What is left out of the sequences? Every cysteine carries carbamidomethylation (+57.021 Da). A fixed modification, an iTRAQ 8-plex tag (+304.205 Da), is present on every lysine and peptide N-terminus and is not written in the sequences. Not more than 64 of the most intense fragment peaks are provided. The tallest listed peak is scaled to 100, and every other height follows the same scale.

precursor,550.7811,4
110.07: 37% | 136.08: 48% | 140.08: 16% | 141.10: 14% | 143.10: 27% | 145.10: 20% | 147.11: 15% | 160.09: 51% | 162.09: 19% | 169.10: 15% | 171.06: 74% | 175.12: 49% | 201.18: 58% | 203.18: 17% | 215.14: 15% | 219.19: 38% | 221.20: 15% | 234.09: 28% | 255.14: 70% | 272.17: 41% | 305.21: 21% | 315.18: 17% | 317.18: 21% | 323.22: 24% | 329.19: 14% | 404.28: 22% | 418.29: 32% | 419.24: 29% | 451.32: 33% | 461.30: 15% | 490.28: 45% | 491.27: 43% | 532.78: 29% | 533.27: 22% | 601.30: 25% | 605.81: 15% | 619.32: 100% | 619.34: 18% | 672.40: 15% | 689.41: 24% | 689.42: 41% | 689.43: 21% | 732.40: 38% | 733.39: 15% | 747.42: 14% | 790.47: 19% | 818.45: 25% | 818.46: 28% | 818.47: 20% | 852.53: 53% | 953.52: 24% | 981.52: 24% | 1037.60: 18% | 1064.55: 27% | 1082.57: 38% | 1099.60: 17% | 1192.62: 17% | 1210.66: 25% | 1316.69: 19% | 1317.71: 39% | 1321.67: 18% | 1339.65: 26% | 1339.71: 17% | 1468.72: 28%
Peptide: RLDEYTQEEIEAFPR - confident, 99%
Modified residues: only the fixed ones; Chemical formula: C90[13C]7H150N25[15N]O32; Intensity explained: 43%; Organism: Mus musculus; Precursor neutral mass: 2199.095 Da; Residues the ladder does not order: R1-D3
Marked peaks: 136.08 imm(Y), 175.12 y1, 255.14 y2-NH3, 272.17 y2, 419.24 y3, 490.28 y4, 491.27 b5++, 532.78 b6-H2O++, 533.27 b6-NH3++, 601.30 y5-H2O, 619.32 y5, 672.40 b3-NH3, 689.43 b3, 732.40 y6, 790.47 a4, 818.47 b4, 981.52 b5, 1064.55 b6-H2O, 1082.57 b6, 1192.62 b7-H2O, 1210.66 b7, 1321.67 b8-H2O, 1468.72 b9

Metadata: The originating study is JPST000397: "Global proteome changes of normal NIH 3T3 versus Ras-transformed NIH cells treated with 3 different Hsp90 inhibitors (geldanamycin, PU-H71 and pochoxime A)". In terms of species, the sample is from Mus musculus. Digest: trypsin. These spectra were measured on TripleTOF 5600.